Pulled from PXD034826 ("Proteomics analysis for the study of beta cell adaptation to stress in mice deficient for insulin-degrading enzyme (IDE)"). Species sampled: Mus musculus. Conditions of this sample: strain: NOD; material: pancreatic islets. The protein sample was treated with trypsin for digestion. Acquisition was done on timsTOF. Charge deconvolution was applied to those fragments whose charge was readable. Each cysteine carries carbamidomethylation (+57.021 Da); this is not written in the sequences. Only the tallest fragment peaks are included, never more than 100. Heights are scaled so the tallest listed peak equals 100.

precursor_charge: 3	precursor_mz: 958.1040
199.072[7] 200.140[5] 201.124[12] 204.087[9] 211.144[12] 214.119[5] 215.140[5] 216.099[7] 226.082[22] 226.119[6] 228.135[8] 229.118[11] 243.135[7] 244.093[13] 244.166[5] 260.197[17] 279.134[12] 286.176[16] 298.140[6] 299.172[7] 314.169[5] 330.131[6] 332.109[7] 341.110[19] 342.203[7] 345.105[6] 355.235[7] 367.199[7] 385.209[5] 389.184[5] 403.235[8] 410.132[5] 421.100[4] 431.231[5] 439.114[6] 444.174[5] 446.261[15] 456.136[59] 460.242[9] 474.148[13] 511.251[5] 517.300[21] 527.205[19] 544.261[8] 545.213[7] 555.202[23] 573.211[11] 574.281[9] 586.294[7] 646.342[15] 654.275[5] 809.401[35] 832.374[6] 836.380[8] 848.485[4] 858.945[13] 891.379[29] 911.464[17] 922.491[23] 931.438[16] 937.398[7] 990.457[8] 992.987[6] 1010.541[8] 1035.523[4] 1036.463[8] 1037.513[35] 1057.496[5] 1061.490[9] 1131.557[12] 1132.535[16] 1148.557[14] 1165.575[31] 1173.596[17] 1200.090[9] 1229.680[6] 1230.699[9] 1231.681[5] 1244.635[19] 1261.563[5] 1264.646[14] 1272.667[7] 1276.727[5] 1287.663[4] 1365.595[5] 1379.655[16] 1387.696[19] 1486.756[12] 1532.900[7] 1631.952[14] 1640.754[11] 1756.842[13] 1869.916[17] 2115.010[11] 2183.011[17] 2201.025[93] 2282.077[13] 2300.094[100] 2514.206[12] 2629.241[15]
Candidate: not identified